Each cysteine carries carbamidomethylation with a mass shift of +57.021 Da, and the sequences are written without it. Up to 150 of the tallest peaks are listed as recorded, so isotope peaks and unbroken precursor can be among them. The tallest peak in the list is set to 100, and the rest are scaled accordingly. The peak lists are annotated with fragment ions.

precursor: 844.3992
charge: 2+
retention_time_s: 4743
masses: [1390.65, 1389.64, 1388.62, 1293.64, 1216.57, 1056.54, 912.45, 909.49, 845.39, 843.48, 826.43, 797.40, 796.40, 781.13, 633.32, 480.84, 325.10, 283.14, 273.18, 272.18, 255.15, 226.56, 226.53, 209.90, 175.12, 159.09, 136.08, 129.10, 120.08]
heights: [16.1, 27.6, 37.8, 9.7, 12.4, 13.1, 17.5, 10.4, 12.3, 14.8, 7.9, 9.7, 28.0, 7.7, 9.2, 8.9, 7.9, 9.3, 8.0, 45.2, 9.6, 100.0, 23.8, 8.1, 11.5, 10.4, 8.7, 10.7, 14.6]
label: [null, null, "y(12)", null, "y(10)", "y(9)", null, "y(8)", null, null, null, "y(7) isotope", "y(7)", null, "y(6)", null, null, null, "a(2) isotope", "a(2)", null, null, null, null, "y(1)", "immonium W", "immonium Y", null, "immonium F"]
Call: WIGDCFIYTTAANR [99%]
Modified residues: only the fixed ones
Chemical formula: C76H110N20O22S
Theoretical neutral mass: 1686.7824 Da
Precursor error: +0.8 ppm
Share of listed intensity explained: 43%
Bond coverage: 7 of 13
Precursor neutral mass: 1686.784 Da

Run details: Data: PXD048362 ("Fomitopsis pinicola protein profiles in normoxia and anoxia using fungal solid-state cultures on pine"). organism=Fomitopsis pinicola. Shotgun proteomics compared the brown-rot fungus Fomitopsis pinicola grown in solid-state culture on pine wood under normoxia (air) and anoxia (nitrogen). The aim was to characterise the molecular changes, including wood-degrading enzymes, induced by each atmosphere. For digestion, trypsin was used. Acquisition was done on Orbitrap Exploris 480.